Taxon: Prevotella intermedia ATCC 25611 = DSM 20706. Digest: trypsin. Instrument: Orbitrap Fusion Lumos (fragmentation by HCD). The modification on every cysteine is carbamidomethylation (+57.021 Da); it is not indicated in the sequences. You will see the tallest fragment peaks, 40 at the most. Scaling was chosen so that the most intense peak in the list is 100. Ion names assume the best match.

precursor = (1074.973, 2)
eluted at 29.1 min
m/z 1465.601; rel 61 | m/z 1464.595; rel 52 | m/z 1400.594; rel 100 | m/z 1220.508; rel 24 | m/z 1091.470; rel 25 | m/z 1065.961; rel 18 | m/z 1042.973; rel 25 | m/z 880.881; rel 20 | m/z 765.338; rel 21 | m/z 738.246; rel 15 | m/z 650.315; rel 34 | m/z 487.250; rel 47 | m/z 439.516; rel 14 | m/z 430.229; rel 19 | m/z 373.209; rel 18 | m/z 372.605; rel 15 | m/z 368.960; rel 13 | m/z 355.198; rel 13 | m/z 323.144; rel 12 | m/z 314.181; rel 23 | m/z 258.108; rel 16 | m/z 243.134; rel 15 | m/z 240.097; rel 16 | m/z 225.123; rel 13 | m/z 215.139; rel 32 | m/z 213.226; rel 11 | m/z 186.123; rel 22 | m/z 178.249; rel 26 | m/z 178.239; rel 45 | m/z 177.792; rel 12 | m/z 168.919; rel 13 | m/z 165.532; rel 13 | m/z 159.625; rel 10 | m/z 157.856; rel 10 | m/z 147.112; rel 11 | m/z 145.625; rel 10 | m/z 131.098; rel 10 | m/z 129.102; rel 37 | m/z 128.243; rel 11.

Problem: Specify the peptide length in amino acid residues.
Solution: A total of 18 residues.

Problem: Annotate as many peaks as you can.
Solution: y1-H2O = 129.102 | y1 = 147.112 | int GK = 186.123 | a2 = 215.139 | b2-H2O = 225.123 | int EQ-H2O = 240.097 | b2 = 243.134 | int EQ = 258.108 | int QGK = 314.181 | y3-H2O = 355.198 | y3 = 373.209 | y4 = 430.229 | y5 = 487.250 | y6 = 650.315 | y7 = 765.338 | y15-NH3^2 = 880.881 | parent-CH4SO^2 = 1042.973 | parent-H2O^2 = 1065.961 | y9 = 1091.470 | y10 = 1220.508 | y12-CH4SO = 1400.594 | y12 = 1464.595 | y12+i = 1465.601

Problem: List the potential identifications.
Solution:
  EIEQGKPM[+15.9949]EYYDYGGPEK, high

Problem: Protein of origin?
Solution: Internalin-like protein (PI172_0305, A0AAD1BGH2), residues 39 to 56 (other genes whose proteins hold it: 7).